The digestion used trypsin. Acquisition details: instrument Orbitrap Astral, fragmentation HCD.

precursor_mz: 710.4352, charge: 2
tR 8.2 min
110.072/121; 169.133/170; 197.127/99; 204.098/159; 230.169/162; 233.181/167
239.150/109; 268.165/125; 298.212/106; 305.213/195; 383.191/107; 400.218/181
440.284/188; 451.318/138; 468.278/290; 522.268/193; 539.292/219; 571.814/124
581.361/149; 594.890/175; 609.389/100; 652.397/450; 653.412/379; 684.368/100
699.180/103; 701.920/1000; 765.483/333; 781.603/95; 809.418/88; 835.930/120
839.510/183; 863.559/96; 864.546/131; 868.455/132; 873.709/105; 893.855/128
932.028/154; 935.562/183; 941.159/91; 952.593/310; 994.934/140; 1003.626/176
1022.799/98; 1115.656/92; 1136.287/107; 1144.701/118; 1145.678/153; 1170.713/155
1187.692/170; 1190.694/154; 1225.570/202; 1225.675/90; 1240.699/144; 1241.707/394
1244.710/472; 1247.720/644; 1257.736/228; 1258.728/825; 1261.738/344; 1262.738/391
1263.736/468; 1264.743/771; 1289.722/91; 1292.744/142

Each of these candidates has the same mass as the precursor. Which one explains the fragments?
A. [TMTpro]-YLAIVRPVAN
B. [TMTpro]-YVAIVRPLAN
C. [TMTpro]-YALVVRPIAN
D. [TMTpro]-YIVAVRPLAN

(A)

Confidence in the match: very strong
Peak assignments: 204.098 y2; 400.218 y4; 839.510 y8; 952.593 y9; 468.278 b1; 581.361 b2; 652.397 b3; 765.483 b4; 864.546 b5; 383.191 y4-NH3; 539.292 y5-NH3; 935.562 y9-NH3; 1003.626 b6-NH3; 440.284 a1; 701.920 precursor-NH3(2+); 268.165 internal PVA; 298.212 internal LAI; 305.213 whole tag